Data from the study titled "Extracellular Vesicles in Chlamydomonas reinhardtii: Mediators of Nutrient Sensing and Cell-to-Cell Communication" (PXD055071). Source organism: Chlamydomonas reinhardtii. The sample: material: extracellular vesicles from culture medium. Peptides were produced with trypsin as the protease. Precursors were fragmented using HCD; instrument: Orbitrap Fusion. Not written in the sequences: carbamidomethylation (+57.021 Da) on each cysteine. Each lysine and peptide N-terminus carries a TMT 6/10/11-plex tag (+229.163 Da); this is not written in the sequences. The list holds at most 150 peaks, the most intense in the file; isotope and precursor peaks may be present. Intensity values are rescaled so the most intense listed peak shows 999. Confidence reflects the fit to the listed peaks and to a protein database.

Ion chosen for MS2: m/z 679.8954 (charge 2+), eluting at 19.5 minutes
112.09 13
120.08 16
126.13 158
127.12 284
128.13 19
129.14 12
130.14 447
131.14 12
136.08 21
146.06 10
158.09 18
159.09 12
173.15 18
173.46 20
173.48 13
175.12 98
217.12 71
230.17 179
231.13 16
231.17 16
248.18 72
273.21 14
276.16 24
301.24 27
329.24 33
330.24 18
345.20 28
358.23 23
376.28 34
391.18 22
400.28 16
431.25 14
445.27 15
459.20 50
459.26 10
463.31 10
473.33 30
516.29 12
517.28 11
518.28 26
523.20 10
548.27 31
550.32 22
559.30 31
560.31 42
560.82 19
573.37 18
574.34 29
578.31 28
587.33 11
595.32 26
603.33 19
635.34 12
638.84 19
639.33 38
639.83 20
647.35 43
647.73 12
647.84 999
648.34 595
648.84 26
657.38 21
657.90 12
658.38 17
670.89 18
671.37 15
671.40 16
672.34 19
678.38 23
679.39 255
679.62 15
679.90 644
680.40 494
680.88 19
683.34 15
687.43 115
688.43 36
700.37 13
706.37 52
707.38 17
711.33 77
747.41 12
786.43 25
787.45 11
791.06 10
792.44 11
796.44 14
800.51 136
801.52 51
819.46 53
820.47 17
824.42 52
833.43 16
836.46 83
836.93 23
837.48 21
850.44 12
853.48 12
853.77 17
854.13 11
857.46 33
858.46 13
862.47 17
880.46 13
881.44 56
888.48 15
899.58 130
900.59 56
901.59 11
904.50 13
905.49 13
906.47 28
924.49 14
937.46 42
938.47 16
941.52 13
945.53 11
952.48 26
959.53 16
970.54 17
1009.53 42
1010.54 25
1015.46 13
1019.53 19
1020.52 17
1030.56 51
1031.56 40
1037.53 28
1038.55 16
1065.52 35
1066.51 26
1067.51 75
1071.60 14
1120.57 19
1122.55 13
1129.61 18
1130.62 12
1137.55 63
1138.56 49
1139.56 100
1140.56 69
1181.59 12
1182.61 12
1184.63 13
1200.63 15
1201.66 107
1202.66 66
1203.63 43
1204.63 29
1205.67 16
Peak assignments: 112.09 imm. R-NH3, 126.13 reporter, 127.12 reporter, 128.13 reporter, 129.14 reporter, 130.14 reporter, 131.14 reporter, 158.09 y1-NH3, 175.12 y1, 230.17 whole tag, 231.17 whole tag iso1, 301.24 a1, 329.24 b1, 400.28 b2, 573.37 y5, 657.38 b5, 658.38 b5 iso1, 670.89 parent-H2O++, 671.37 parent-NH3++, 679.90 parent++, 680.40 parent++ iso1, 786.43 b6, 857.46 b7, 858.46 b7 iso1, 888.48 y8, 941.52 y9-H2O, 959.53 y9, 970.54 b8, 1030.56 y10, 1031.56 y10 iso1, 1071.60 b9
What it could be:
* VAAGEEALTIR 90%
Mods: only the fixed ones; Elemental formula: C56[13C]4H104N15[15N]O19; Monoisotopic mass: 1357.7768 Da; Precursor error: -0.4 ppm; Share of listed intensity explained: 35%; Backbone bonds with an ion: 9 of 10; Precursor neutral mass: 1357.776 Da; Termini: one end was not made by the enzyme